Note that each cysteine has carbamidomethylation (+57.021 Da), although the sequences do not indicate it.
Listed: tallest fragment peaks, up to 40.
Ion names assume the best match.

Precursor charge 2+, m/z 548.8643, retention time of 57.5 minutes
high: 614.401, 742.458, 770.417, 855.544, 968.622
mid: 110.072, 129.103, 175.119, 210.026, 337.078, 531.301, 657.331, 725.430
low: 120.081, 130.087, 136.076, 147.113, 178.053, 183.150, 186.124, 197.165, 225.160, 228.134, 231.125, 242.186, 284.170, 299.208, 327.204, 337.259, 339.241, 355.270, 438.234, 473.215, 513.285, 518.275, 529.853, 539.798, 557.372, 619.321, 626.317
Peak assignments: 175.119 (y1); 557.372 (y5); 614.401 (y6); 742.458 (y7); 855.544 (y8); 968.622 (y9); 242.186 (b2); 355.270 (b3); 725.430 (y7-NH3); 225.160 (b2-NH3); 337.259 (b3-H2O); 327.204 (int. GGVL)
Peptide matches:
- KLIQGGVLLR (prob. 0.99)
Modified residues: none
Monoisotopic mass: 1095.7128 Da
Intensity explained: 60%
Cleavages seen: 6 of 9
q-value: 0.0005
From protein: NADH:ubiquinone reductase (non-electrogenic) (CHLRE_16g691552v5, A0A2K3CWA6)
Residues: 292-301
Protein's organism: Chlamydomonas reinhardtii

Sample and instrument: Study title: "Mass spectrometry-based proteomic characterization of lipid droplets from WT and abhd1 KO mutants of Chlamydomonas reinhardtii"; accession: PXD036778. The sample was obtained from Chlamydomonas reinhardtii. Proteins were cut into peptides with trypsin. Run on Q Exactive HF.